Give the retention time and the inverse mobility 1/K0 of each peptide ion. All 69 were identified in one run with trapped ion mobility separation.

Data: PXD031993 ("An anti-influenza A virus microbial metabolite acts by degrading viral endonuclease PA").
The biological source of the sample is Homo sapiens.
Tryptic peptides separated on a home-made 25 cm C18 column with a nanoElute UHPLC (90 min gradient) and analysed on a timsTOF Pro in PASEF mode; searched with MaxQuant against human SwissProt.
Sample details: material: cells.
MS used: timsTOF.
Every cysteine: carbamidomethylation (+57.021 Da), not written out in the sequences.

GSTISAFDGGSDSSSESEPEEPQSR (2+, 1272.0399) RT 32.4 min; 1/K0 = 1.264
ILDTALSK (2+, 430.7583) RT 25.6 min; 1/K0 = 0.785
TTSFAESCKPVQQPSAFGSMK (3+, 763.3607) RT 36.9 min; 1/K0 = 0.920
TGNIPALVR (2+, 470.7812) RT 35.0 min; 1/K0 = 0.807
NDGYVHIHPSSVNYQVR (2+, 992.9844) RT 30.1 min; 1/K0 = 1.202
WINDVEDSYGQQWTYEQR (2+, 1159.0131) RT 58.5 min; 1/K0 = 1.212
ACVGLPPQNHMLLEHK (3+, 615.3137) RT 34.3 min; 1/K0 = 0.849
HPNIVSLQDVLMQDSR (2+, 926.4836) RT 63.1 min; 1/K0 = 1.144
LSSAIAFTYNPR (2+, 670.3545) RT 49.5 min; 1/K0 = 0.990
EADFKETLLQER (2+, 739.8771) RT 38.6 min; 1/K0 = 1.034
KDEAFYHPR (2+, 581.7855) RT 10.1 min; 1/K0 = 0.915
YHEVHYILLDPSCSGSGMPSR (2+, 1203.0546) RT 45.9 min; 1/K0 = 1.274
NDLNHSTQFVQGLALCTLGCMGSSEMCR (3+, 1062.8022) RT 78.5 min; 1/K0 = 1.084
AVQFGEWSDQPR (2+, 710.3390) RT 44.3 min; 1/K0 = 1.023
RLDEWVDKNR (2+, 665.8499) RT 18.8 min; 1/K0 = 0.982
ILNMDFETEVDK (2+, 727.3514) RT 56.5 min; 1/K0 = 1.019
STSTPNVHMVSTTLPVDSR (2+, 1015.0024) RT 41.9 min; 1/K0 = 1.187
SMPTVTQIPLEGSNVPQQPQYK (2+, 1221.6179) RT 58.2 min; 1/K0 = 1.294
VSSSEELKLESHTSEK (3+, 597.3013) RT 13.7 min; 1/K0 = 0.880
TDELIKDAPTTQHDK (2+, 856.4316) RT 15.8 min; 1/K0 = 1.152
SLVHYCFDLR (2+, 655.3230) RT 47.6 min; 1/K0 = 0.985
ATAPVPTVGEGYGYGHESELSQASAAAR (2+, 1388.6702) RT 43.0 min; 1/K0 = 1.351
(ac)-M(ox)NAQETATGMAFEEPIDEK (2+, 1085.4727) RT 39.6 min; 1/K0 = 1.192
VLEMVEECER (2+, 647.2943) RT 32.6 min; 1/K0 = 0.932
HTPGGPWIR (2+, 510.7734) RT 22.3 min; 1/K0 = 0.852
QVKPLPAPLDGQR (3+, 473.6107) RT 29.4 min; 1/K0 = 0.815
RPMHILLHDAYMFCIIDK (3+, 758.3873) RT 60.9 min; 1/K0 = 0.950
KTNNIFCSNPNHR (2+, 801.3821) RT 10.8 min; 1/K0 = 1.029
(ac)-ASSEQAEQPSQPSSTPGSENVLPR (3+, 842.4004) RT 39.9 min; 1/K0 = 0.987
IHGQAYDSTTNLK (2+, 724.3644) RT 12.6 min; 1/K0 = 1.002
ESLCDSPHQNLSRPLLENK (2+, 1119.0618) RT 29.4 min; 1/K0 = 1.287
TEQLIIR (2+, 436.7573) RT 29.2 min; 1/K0 = 0.798
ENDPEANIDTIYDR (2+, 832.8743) RT 42.0 min; 1/K0 = 1.077
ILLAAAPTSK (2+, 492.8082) RT 32.7 min; 1/K0 = 0.833
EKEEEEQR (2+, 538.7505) RT 2.1 min; 1/K0 = 0.842
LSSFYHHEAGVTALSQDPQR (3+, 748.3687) RT 30.2 min; 1/K0 = 0.922
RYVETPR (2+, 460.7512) RT 8.0 min; 1/K0 = 0.850
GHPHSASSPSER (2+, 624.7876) RT 3.9 min; 1/K0 = 0.876
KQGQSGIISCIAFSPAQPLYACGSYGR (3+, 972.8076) RT 66.9 min; 1/K0 = 1.034
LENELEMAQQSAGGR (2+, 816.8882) RT 34.5 min; 1/K0 = 1.032
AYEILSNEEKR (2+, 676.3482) RT 22.3 min; 1/K0 = 1.012
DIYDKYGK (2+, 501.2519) RT 15.0 min; 1/K0 = 0.872
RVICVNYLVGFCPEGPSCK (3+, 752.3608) RT 60.7 min; 1/K0 = 0.895
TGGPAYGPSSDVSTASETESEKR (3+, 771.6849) RT 19.8 min; 1/K0 = 1.003
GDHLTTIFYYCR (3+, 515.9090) RT 49.3 min; 1/K0 = 0.807
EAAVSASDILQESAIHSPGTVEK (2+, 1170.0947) RT 52.1 min; 1/K0 = 1.351
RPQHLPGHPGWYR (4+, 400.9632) RT 14.7 min; 1/K0 = 0.777
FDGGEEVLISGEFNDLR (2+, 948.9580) RT 71.3 min; 1/K0 = 1.142
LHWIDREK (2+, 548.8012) RT 15.6 min; 1/K0 = 0.892
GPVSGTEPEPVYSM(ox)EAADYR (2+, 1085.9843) RT 38.0 min; 1/K0 = 1.191
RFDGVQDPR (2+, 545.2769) RT 12.8 min; 1/K0 = 0.887
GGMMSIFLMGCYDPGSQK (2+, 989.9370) RT 81.7 min; 1/K0 = 1.155
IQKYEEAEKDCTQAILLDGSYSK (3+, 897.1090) RT 39.7 min; 1/K0 = 1.011
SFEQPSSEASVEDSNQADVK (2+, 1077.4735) RT 26.4 min; 1/K0 = 1.171
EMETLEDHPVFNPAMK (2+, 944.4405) RT 47.6 min; 1/K0 = 1.152
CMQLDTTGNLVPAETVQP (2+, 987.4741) RT 65.4 min; 1/K0 = 1.164
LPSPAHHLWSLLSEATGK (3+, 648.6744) RT 67.3 min; 1/K0 = 0.867
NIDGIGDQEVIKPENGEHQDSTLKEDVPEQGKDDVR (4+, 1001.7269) RT 36.9 min; 1/K0 = 1.107
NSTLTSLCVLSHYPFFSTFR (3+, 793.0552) RT 83.7 min; 1/K0 = 0.946
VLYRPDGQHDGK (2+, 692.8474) RT 8.7 min; 1/K0 = 0.978
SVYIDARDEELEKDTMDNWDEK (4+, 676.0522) RT 49.5 min; 1/K0 = 0.895
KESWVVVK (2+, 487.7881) RT 23.4 min; 1/K0 = 0.837
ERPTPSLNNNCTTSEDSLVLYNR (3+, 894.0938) RT 42.8 min; 1/K0 = 0.991
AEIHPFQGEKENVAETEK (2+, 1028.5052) RT 20.2 min; 1/K0 = 1.164
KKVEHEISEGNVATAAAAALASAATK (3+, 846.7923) RT 52.5 min; 1/K0 = 1.151
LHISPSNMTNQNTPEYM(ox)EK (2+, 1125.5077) RT 30.3 min; 1/K0 = 1.216
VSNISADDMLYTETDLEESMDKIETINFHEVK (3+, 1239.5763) RT 82.3 min; 1/K0 = 1.207
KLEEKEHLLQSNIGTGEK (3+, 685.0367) RT 19.4 min; 1/K0 = 0.916
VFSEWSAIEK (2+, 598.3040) RT 48.9 min; 1/K0 = 0.907